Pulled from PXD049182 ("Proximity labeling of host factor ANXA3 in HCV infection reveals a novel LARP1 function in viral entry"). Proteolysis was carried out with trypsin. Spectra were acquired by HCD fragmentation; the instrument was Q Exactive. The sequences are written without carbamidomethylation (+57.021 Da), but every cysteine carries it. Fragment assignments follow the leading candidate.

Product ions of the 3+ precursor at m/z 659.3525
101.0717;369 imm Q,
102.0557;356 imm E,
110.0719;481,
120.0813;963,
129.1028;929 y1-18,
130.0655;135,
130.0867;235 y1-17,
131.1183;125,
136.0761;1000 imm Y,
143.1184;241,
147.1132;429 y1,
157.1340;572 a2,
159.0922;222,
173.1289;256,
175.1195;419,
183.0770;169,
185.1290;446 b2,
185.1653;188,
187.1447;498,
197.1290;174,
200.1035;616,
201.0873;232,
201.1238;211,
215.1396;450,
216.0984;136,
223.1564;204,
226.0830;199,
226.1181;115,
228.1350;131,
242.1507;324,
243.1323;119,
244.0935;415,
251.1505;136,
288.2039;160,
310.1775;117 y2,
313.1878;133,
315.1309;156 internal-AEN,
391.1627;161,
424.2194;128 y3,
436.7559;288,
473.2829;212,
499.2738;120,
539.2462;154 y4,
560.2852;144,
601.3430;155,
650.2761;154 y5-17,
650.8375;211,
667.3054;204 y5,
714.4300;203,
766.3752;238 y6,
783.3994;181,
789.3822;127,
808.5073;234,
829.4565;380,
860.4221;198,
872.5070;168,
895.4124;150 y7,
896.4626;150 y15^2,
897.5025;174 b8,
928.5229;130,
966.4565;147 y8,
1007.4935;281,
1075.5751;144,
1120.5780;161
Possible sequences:
1) IAENVKLELAEVQDNYK	confident
Mods: none; Formula: C87H142N22O30; Calculated monoisotopic mass: 1975.0262 Da; Precursor error: +4.8 ppm; Share of listed intensity explained: 36%; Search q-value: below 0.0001; Order not fixed by the main ion series: I1-A2, E3-E8